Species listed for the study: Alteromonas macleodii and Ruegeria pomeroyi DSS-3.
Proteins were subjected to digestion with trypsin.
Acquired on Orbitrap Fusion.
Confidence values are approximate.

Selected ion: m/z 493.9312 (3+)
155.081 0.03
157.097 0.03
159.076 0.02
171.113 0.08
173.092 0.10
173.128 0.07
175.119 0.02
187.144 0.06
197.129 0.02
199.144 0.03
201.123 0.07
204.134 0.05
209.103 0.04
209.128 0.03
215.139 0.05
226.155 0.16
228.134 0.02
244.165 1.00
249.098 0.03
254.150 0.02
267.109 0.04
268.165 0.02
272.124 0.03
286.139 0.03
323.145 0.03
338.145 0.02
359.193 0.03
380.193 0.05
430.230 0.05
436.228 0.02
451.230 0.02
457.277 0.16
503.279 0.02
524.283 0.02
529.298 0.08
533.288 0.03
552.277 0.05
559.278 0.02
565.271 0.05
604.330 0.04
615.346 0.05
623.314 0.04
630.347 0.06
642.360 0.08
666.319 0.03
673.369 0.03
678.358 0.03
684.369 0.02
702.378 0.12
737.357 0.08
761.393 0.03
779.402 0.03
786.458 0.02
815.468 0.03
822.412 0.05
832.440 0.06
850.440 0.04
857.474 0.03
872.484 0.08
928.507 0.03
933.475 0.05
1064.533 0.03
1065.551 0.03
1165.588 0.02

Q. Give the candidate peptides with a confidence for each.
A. ATLEHANLTVADPK
Estimated confidence: very high, 99%
Could also be: nothing close

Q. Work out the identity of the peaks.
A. 244.165 is y2, 226.155 is y2-H2O, 173.092 is b2, 737.357 is b7, 529.298 is y5, 201.123 is internal TV, 173.128 is internal TV-CO, 630.347 is y6, 187.144 is internal TL-CO, 430.230 is y4, 380.193 is internal LEH, 215.139 is internal TL, 933.475 is b9-H2O, 552.277 is b5, 267.109 is internal EH, 850.440 is b8, 209.103 is internal HA, 623.314 is b6, 533.288 is y10 2+, 249.098 is internal EH-H2O, 928.507 is y9, 323.145 is internal HAN, 155.081 is b2-H2O, 857.474 is y8, 359.193 is y3, 286.139 is internal VAD, 268.165 is b3-H2O, 436.228 is internal HANL, 524.283 is y10-H2O 2+, 451.230 is internal LEHA, 338.145 is internal EHA, 228.134 is internal NL, 197.129 is internal TL-H2O
Likely co-fragmented peptide: IGLSGTPGVGK, charge 2, m/z 493.29; its peaks: 171.113 is b2, 204.134 is y2, 457.277 is y5, 615.346 is y7, 702.378 is y8, 872.484 is y10